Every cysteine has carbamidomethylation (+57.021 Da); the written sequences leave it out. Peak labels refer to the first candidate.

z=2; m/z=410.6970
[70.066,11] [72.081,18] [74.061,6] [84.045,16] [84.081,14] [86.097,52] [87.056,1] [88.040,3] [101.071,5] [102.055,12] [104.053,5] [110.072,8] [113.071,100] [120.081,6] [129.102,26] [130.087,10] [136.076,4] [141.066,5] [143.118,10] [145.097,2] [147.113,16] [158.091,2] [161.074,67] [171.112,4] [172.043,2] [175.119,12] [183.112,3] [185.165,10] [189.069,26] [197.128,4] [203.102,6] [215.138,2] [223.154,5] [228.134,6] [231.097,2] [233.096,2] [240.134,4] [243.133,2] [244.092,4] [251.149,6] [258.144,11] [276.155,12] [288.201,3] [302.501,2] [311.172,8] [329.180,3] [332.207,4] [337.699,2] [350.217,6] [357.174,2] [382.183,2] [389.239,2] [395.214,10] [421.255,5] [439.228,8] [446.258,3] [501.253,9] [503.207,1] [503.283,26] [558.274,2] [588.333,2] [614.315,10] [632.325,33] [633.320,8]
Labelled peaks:
147.113,y1
276.155,y2
389.239,y3
446.258,y4
503.283,y5
632.325,y6
382.183,y7++
189.069,b2
129.102,y1-H2O
130.087,y1-NH3
258.144,y2-H2O
614.315,y6-H2O
161.074,a2
143.118,internal GL-CO
171.112,internal GL
215.138,internal LE-CO
228.134,internal GGL
243.133,internal LE
244.092,internal EGG
357.174,internal EGGL
84.045,Imm-E-H2O
84.081,Imm-K-NH3
86.097,Imm-L/I
102.055,Imm-E
104.053,Imm-M
Hits: {"GMEGGLEK": "99%"}
Calculated monoisotopic mass: 819.3797 Da
Mass error: -0.3 ppm
Stretches of unproven order: none

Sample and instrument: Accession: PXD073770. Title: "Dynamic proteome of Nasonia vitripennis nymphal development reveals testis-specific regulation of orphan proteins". The sample originates from Nasonia vitripennis. Enzyme: trypsin. The peptides were measured on Q Exactive HF.